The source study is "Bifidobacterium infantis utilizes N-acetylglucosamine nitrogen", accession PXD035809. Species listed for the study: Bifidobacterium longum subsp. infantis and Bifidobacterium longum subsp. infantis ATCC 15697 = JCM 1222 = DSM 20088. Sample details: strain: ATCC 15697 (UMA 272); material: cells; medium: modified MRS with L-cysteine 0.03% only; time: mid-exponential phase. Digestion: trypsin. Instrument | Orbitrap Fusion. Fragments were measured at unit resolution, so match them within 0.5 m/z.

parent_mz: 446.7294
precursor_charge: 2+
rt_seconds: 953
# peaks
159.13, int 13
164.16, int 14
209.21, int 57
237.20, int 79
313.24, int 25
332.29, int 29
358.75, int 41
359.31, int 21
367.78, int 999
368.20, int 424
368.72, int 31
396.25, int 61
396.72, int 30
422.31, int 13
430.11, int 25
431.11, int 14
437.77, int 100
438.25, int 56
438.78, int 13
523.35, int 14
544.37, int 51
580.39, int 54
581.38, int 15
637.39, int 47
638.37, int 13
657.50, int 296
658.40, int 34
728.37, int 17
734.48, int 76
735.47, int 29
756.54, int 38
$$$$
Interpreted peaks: 422.31 -> y4; 580.39 -> y6; 637.39 -> y7; 734.48 -> y8; 367.78 -> y8^2; 396.25 -> y9^2; 313.24 -> b4; 657.50 -> b8-18; 437.77 -> parent-18^2; 581.38 -> y6 13C; 638.37 -> y7 13C; 658.40 -> b8-18 13C; 735.47 -> y8 13C
Peptide call: TGPGGTGFAK
P(correct): 0.99
Molecular formula: C39H61N11O13 | Calculated mass: 891.4450 Da | Precursor mass error: -0.9 ppm | Matched intensity: 65% | Backbone bonds with an ion: 5 of 9 | Neutral mass: 891.444 Da | Order not fixed by the main ion series: G5-T6, G7-K10